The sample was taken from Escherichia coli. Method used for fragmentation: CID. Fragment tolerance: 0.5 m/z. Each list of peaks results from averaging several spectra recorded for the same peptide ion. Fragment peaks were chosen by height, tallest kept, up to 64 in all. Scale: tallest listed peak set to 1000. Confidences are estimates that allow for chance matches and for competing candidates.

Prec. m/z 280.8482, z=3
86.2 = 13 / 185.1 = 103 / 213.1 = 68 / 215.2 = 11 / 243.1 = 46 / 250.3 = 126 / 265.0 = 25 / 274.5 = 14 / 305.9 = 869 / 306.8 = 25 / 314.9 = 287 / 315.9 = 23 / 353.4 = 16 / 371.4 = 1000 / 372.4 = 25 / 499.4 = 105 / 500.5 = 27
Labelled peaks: 499.4 [y4] | 250.3 [y4(2+)] | 314.9 [y5(2+)] | 371.4 [y6(2+)] | 213.1 [b2] | 305.9 [y5-18(2+)] | 185.1 [a2] | 500.5 [y4+i]
Best hit: VIEPVKR
Est. probability: 0.95
PTMs: none; Formula: C38H69N11O10; Calculated mass: 839.5229 Da; Explained intensity: 93%; Bonds covered: 3 of 6; Protein match: Tryptophanase (tnaA, P0A853); Position in protein: 15-21; Organism: Escherichia coli; Order not shown by the fragments: P4-R7